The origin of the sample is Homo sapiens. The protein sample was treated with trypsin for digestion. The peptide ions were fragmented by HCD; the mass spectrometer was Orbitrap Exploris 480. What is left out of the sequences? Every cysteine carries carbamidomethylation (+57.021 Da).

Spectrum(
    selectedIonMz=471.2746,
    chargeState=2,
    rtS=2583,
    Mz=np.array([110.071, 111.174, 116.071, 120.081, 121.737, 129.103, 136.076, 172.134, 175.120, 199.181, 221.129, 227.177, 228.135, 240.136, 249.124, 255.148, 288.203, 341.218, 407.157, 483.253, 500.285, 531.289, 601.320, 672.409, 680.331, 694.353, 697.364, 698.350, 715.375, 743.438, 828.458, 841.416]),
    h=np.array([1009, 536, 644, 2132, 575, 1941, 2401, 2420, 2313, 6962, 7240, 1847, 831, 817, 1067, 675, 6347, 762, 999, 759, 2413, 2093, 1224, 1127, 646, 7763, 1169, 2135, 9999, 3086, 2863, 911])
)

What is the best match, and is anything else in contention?
ILNTPDLR (99%)

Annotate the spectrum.
y1 175.120, a2 199.181, b2 227.177, internal-LN 228.135, y2 288.203, b3 341.218, y4-NH3 483.253, y4 500.285, y6-H2O 697.364, y6-NH3 698.350, y6 715.375, y7 828.458